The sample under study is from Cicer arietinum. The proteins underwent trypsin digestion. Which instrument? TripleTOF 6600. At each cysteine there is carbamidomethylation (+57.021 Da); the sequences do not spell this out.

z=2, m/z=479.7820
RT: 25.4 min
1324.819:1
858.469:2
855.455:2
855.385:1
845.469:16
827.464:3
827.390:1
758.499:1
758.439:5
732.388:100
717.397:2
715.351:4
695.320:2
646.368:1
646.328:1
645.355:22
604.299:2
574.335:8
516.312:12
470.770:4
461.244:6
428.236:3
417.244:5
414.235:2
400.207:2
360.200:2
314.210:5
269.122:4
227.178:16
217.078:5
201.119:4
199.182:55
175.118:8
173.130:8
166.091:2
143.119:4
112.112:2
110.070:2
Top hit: LISEVLER
Probability correct: 99%
Modified residues: none
Calculated monoisotopic mass: 957.5495 Da
Precursor mass error: -0.1 ppm
Intensity explained: 76%
Interpreted peaks:
1324.819:1 none
858.469:2 none
855.455:2 none
855.385:1 none
845.469:16 y7
827.464:3 y7-H2O
827.390:1 none
758.499:1 none
758.439:5 none
732.388:100 y6
717.397:2 none
715.351:4 none
695.320:2 none
646.368:1 none
646.328:1 none
645.355:22 y5
604.299:2 none
574.335:8 none
516.312:12 y4
470.770:4 p-H2O²⁺
461.244:6 none
428.236:3 none
417.244:5 y3
414.235:2 y7-H2O²⁺
400.207:2 none
360.200:2 none
314.210:5 b3
269.122:4 none
227.178:16 b2
217.078:5 none
201.119:4 none
199.182:55 a2
175.118:8 y1
173.130:8 none
166.091:2 none
143.119:4 none
112.112:2 none
110.070:2 none